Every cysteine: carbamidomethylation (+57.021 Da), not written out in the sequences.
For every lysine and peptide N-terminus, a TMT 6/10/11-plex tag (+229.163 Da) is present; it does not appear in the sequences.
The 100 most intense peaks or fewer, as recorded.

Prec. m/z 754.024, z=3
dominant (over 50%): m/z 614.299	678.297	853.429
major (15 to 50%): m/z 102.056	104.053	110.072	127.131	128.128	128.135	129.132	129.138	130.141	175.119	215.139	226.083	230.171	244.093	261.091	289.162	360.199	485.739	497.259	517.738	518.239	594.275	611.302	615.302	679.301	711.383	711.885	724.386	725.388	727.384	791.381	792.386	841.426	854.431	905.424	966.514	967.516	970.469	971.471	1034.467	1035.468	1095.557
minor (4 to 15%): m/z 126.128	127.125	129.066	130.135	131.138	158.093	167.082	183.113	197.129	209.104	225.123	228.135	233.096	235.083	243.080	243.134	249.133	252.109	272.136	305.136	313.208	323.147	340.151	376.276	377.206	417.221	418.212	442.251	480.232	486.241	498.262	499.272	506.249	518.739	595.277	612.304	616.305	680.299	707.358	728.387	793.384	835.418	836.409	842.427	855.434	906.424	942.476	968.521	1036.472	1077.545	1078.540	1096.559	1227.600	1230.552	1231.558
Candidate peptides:
1. M[Oxidation]EGDLNEMEIQ[Deamidated]LNHANR (prob. 99%)
Modified residues: oxidation on M1 and deamidation on Q11 | Calculated monoisotopic mass: 2259.0463 Da | Share of listed intensity explained: 86% | Bonds covered: 15 of 16 | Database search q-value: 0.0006 | Precursor neutral mass: 2259.050 Da | Order not fixed by the main ion series: G3-D4
Matched peaks:
y1	175.119
y2	289.162
y3	360.199
y4	497.259
y4++	249.133
y5	611.302
y6	724.386
y7	853.429
y8	966.514
y9	1095.557
b1	377.206
b2	506.249
b4	678.297
b5	791.381
b6	905.424
b7	1034.467
y1-NH3	158.093
y2-NH3	272.136
y4-NH3	480.232
y5-NH3	594.275
y6-NH3	707.358
y7-NH3	836.409
y9-H2O	1077.545
b2-CH4SO	442.251
b3-CH4SO	499.272
b4-CH4SO	614.299
b5-CH4SO	727.384
b6-CH4SO	841.426
b7-CH4SO	970.469
b9-CH4SO	1230.552
internal HA	209.104
internal EI-CO	215.139
internal EI-H2O	225.123
internal NE-H2O	226.083
internal LN	228.135
internal EM-CO	233.096
internal EM-H2O	243.080
internal EI	243.134
internal NE	244.093
internal NH	252.109
internal EM	261.091
internal NHA	323.147
Imm-E	102.056
Imm-M	104.053
Imm-H	110.072
tag ion	230.171
reporter	126.128
reporter	127.125
reporter	127.131
reporter	128.128
reporter	128.135
reporter	129.132
reporter	129.138
reporter	130.135
reporter	130.141
reporter	131.138
y4 isotope	498.262
y5-NH3 isotope	595.277
y5 isotope	612.304
b4-CH4SO isotope	615.302
b4-CH4SO 2nd isotope	616.305
b4 isotope	679.301
b4 2nd isotope	680.299
y6 isotope	725.388
b5-CH4SO isotope	728.387
b5 isotope	792.386
b5 2nd isotope	793.384
b6-CH4SO isotope	842.427
y7 isotope	854.431
y7 2nd isotope	855.434
b6 isotope	906.424
y8 isotope	967.516
y8 2nd isotope	968.521
b7-CH4SO isotope	971.471
b7 isotope	1035.468
b7 2nd isotope	1036.472
y9-H2O isotope	1078.540
y9 isotope	1096.559
b9-CH4SO isotope	1231.558

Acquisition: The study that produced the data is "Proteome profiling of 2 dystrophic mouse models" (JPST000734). Sample: Mus musculus. The sample: strain: C57BL/6 background; material: tibialis anterior muscle; health: mixed: healthy and Duchenne muscular dystrophy models; multiplexed genotypes: wild type, mdx, mdx52 (3 mice each); fraction: IEF fraction 32. The proteins underwent trypsin digestion. Fragmentation by HCD; spectra measured on Q Exactive.